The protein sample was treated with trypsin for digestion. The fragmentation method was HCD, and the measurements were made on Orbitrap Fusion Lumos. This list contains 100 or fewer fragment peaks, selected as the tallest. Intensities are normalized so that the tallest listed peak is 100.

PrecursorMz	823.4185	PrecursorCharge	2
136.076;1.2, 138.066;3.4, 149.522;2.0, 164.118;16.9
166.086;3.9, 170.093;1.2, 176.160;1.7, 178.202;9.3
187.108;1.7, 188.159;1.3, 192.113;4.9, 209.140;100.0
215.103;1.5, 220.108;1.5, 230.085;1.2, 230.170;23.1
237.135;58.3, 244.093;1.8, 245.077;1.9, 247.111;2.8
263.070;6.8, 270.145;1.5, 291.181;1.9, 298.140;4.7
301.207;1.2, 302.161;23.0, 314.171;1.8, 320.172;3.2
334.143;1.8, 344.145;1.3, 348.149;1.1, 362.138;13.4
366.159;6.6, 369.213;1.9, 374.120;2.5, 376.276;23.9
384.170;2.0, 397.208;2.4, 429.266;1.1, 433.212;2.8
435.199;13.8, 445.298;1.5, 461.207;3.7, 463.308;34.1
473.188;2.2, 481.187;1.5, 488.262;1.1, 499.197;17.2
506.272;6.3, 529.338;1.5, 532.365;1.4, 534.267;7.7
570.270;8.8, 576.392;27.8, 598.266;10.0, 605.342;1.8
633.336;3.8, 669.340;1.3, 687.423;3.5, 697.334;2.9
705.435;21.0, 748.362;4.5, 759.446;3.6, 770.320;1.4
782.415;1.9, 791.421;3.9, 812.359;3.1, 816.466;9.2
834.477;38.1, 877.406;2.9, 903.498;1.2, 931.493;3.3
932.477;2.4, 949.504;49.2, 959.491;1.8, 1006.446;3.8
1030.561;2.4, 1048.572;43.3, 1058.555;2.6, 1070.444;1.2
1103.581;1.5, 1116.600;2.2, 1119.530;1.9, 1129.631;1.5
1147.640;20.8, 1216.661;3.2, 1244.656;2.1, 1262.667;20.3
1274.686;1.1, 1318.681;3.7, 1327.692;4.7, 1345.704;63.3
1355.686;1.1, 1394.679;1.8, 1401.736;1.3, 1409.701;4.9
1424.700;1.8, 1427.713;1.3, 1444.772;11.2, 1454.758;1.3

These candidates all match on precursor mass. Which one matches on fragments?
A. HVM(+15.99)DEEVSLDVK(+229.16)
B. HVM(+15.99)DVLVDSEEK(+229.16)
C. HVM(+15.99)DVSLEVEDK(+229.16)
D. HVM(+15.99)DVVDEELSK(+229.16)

HVM(+15.99)DVVDEELSK(+229.16), choice D. The matched b and y ions number 7 for A, 9 for B, 9 for C and 17 for D.

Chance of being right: 99%
Fragment ions:
internal-DV-CO	187.108
a2	209.140
internal-DV	215.103
intact tag	230.170
b2	237.135
internal-DE	245.077
internal-VM(+15.99)	247.111
internal-M(+15.99)D	263.070
internal-DVV	314.171
b3-CH4SO	320.172
internal-VDE	344.145
internal-VM(+15.99)D	362.138
b3-H2O	366.159
internal-DEE	374.120
y1	376.276
b3	384.170
b4-CH4SO	435.199
y2-H2O	445.298
internal-VM(+15.99)DV	461.207
y2	463.308
internal-VDEE	473.188
b4-H2O	481.187
b4	499.197
b5-CH4SO	534.267
a5	570.270
y3	576.392
b5	598.266
b6-CH4SO	633.336
a6	669.340
y4-H2O	687.423
b6	697.334
y4	705.435
b7-CH4SO	748.362
p-CH4SO 2+	791.421
b7	812.359
y5-H2O	816.466
y5	834.477
b8-CH4SO	877.406
y6-H2O	931.493
y6-NH3	932.477
y6	949.504
b9-CH4SO	1006.446
y7-H2O	1030.561
y7	1048.572
b9	1070.444
b10-CH4SO	1119.530
y8-H2O	1129.631
y8	1147.640
y9-H2O	1244.656
y9	1262.667
y10-CH4SO	1345.704
y10	1409.701
y11-CH4SO	1444.772